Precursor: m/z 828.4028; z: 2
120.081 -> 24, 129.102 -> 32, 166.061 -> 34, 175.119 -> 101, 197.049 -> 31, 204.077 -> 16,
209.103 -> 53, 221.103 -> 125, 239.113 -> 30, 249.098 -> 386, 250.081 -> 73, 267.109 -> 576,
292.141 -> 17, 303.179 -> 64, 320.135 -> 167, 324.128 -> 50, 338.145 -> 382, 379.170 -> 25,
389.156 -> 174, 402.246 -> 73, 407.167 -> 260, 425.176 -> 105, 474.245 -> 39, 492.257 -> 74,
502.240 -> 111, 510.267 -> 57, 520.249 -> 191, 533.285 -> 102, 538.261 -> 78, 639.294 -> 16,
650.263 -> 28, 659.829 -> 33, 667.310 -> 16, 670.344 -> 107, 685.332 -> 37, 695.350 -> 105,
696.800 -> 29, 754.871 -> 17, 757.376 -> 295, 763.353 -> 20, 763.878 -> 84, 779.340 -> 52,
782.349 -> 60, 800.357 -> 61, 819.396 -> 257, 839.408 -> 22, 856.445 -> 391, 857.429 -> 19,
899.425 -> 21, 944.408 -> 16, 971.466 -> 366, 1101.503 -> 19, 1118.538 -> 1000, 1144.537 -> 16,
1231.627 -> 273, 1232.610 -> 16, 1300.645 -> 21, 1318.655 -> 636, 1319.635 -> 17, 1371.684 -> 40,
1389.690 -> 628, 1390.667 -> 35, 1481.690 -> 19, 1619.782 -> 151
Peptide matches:
1. EHASIFDVSHMVQR (0.99)
Mods: none; Cleavages seen: 13 of 13; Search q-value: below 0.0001; Species: Sordaria macrospora; Observed mass: 1654.791 Da
Peak annotations:
- immonium F, 120.081
- y1+, 175.119
- int(HA), 209.103
- a2+, 239.113
- b2-H2O+, 249.098
- b2+, 267.109
- y2+, 303.179
- b3-H2O+, 320.135
- b3+, 338.145
- y3+, 402.246
- b4-H2O+, 407.167
- b4+, 425.176
- a5+, 510.267
- b5-H2O+, 520.249
- y4+, 533.285
- b5+, 538.261
- y11++, 659.829
- y5+, 670.344
- b6+, 685.332
- y12++, 695.350
- y13-H2O++, 754.871
- y6+, 757.376
- y13++, 763.878
- b7-H2O+, 782.349
- b7+, 800.357
- prec-H2O++, 819.396
- y7+, 856.445
- b8+, 899.425
- y8+, 971.466
- y9-NH3+, 1101.503
- y9+, 1118.538
- y10+, 1231.627
- y11-H2O+, 1300.645
- y11+, 1318.655
- y12-H2O+, 1371.684
- y12+, 1389.690
- b13+, 1481.690

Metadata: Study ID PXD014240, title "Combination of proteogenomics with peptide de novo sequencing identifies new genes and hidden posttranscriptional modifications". Species sampled: Sordaria macrospora. The sample: strain: R19027 (wild type); genotype: wild type; genome: PRJNA391581; material: mycelium; time: 7 days; medium: BMM liquid medium; method: trypsin digestion, pH 8. Cleavage enzyme: trypsin.